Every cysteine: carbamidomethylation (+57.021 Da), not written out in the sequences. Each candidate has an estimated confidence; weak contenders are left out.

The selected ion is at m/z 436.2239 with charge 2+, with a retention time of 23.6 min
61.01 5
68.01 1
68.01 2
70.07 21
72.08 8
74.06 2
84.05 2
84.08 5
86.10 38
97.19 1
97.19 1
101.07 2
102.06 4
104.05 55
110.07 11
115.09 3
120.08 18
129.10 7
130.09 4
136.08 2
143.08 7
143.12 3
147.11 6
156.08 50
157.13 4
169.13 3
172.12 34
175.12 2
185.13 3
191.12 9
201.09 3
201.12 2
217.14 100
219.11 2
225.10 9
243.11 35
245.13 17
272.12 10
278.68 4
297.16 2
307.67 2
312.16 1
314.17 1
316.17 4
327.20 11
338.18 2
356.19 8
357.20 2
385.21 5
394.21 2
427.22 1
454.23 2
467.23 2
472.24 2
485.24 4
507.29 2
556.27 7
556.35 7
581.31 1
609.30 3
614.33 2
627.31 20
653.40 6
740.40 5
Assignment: MLAAELSH (very strong, 99%)
Mods: none; Calculated mass: 870.4269 Da; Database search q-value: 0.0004; Precursor neutral mass: 870.433 Da; Cleavage: one end was not made by the enzyme
Fragment ions:
a2: 217.14
immonium M: 104.05
y1: 156.08
immonium L/I: 86.10
y2: 243.11
y6: 627.31
b2: 245.13
immonium H: 110.07
internal AAE: 272.12
y2-H2O: 225.10
y3: 356.19
y5: 556.27
internal AA: 143.08
y7: 740.40
internal LAAE: 385.21
y4: 485.24
b3: 316.17
internal LA-CO: 157.13
immonium E: 102.06
internal LA: 185.13
y6-H2O: 609.30
internal AA-CO: 115.09
internal AE: 201.09
y4-H2O: 467.23
immonium E-H2O: 84.05
internal LS: 201.12
y3-H2O: 338.18
internal AEL: 314.17
parent-H2O²⁺: 427.22

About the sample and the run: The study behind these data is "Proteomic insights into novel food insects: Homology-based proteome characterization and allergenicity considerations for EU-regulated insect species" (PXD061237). Recorded for this sample: material: dried whole insect powder. Enzyme used for proteolysis: trypsin. Acquisition was done on Q Exactive HF.